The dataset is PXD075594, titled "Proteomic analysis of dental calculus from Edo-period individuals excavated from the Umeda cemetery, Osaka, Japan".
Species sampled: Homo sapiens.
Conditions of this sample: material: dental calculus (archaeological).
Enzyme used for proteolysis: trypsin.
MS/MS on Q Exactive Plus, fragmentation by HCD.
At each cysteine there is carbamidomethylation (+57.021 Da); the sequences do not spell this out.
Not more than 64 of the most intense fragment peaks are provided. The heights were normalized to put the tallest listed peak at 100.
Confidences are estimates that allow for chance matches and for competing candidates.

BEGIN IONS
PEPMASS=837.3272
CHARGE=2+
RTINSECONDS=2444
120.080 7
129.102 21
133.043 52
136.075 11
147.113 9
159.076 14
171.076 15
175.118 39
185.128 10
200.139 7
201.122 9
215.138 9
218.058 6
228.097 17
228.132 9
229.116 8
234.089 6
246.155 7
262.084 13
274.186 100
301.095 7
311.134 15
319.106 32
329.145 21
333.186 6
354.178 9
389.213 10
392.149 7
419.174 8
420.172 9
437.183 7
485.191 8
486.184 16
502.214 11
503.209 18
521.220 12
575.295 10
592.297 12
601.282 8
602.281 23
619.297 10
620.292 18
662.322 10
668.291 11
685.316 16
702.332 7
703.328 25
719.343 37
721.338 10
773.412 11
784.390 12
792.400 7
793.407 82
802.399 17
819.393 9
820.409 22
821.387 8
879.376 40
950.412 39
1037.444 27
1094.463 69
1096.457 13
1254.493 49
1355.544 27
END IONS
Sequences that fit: {"TGCTCGSACGSWDVR": 0.99}
Calculated monoisotopic mass: 1672.6392 Da; Precursor mass error: +0.4 ppm; Cleavages seen: 13 of 14; Protein match: Resistin (RETN, Q9HD89); Species: Homo sapiens; Termini: one end was not made by the enzyme; Order not fixed by the main ion series: T1-G2
Peaks accounted for:
| m/z | ion |
|---|---|
| 133.043 | imm C(cam) |
| 159.076 | b2 |
| 175.118 | y1 |
| 218.058 | int(GC) |
| 234.089 | int(CT-28) |
| 262.084 | int(CT) |
| 274.186 | y2 |
| 301.095 | b3-18 |
| 319.106 | b3 |
| 389.213 | y3 |
| 575.295 | y4 |
| 662.322 | y5 |
| 719.343 | y6 |
| 879.376 | y7 |
| 950.412 | y8 |
| 1037.444 | y9 |
| 1094.463 | y10 |
| 1254.493 | y11 |
| 1355.544 | y12 |